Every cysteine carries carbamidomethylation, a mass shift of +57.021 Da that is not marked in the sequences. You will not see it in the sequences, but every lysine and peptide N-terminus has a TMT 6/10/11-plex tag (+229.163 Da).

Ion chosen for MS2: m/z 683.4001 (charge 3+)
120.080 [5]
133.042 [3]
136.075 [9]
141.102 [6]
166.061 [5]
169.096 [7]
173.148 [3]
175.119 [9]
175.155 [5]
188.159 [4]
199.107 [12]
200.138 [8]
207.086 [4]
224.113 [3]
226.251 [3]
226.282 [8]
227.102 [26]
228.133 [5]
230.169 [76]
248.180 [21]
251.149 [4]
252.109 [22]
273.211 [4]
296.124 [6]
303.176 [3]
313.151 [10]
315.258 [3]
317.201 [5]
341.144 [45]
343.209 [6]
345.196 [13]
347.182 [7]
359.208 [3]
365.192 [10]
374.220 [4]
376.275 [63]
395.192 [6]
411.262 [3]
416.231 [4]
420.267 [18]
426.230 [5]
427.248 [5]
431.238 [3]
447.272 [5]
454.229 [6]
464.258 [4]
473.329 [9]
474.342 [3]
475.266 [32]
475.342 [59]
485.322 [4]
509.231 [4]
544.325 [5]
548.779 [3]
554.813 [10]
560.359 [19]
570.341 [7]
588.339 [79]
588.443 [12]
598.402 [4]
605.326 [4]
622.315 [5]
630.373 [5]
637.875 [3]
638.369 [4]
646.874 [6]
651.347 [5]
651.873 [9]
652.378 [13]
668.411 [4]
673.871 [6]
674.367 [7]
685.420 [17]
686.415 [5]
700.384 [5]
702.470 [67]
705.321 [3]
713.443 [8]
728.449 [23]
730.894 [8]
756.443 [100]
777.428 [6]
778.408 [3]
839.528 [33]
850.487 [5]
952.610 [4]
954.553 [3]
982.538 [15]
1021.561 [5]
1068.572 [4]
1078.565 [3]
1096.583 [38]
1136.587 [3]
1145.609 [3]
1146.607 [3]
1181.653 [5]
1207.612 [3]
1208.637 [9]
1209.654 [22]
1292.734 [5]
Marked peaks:
376.275,y1 +K
475.342,y2 +V
702.470,y4 +NI
839.528,y5 +H
420.267,y5++
952.610,y6 +I
1292.734,y9 +PEN
646.874,y9++
317.201,b1 +S
374.220,b2 +G
475.266,b3 +T
756.443,b6 +LPA
982.538,b8 +PE
1096.583,b9 +N
1209.654,b10 +I
673.871,b11++ +H
730.894,b12++ +N
637.875,y9-H2O++
638.369,y9-NH3++
570.341,b4-H2O
1078.565,b9-H2O
447.272,a3
728.449,a6
141.102,internal PA-CO
169.096,internal PA
199.107,internal PE-CO
200.138,internal NI-CO
224.113,internal HN-CO
227.102,internal PE
228.133,internal NI
251.149,internal IH
252.109,internal HN
341.144,internal PEN
365.192,internal NIH
395.192,internal PAPE
454.229,internal PENI
464.258,internal HNIV
509.231,internal PAPEN
622.315,internal PAPENI
230.169,intact tag
674.367,b11++ isotope
Peptide: SGTLPAPENIHNIVK (almost certain)
Elemental formula: C86[13C]8H156N22[15N]2O26
Share of listed intensity explained: 65%
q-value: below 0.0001
Taxon: Homo sapiens
Precursor neutral mass: 2047.178 Da
Order taken from the database: L4-A6, P7-E8

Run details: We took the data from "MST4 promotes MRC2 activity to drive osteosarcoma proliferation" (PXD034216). Organism(s): Homo sapiens. Sample details: strain: SaOS-2; material: osteosarcoma cells; tmt mix: MST4 overexpression and empty vector control, three replicates each. Proteins were subjected to digestion with trypsin. The mass spectrometer used was Orbitrap Fusion, with HCD as the fragmentation method.